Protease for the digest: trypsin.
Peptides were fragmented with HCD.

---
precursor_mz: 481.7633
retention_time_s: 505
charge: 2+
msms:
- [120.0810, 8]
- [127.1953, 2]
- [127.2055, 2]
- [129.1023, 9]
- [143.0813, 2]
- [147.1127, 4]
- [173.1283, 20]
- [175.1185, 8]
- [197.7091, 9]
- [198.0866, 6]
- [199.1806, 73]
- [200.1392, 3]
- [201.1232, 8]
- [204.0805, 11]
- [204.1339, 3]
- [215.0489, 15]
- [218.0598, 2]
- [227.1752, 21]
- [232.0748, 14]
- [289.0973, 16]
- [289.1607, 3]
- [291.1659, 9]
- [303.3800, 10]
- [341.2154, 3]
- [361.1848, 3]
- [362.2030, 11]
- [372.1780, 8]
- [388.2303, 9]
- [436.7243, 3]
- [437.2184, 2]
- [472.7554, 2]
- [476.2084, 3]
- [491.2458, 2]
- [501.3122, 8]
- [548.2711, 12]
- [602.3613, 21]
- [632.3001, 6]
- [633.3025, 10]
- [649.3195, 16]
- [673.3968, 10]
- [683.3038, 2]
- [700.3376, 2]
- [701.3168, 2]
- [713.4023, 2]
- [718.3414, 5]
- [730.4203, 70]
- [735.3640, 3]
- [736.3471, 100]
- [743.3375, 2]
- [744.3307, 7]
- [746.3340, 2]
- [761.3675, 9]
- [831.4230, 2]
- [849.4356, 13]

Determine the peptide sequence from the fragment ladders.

Precursor (2+) at m/z 481.7633: neutral mass 961.512 Da.

The y ions, taken from the C-terminus, build up from water plus a proton (19.018):
y1 147.1127: +128.0949 = K
y2 204.1339: +57.0212 = G
y3 291.1659: +87.0320 = S
y4 362.2030: +71.0371 = A
y5 491.2458: +129.0428 = E
y6 548.2711: +57.0253 = G
y7 649.3195: +101.0484 = T
y8 736.3471: +87.0276 = S
y9 849.4356: +113.0885 = L/I
MH+ - last y ion: 113.08 = L/I

The sequence assigned to this spectrum is LLSTGEASGK, and its computed mass is 961.508 Da. The steps do not tell L from I, so the letters chosen there are not shown by the ladders.

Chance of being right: 0.99
Ion assignments: [(129.1023, "y1-H2O"), (147.1127, "y1"), (173.1283, "int(LS-CO)"), (199.1806, "a2"), (201.1232, "int(LS)"), (204.1339, "y2"), (227.1752, "b2"), (291.1659, "y3"), (362.2030, "y4"), (472.7554, "precursor-H2O++"), (491.2458, "y5"), (548.2711, "y6"), (649.3195, "y7"), (718.3414, "y8-H2O"), (736.3471, "y8"), (831.4230, "y9-H2O"), (849.4356, "y9")]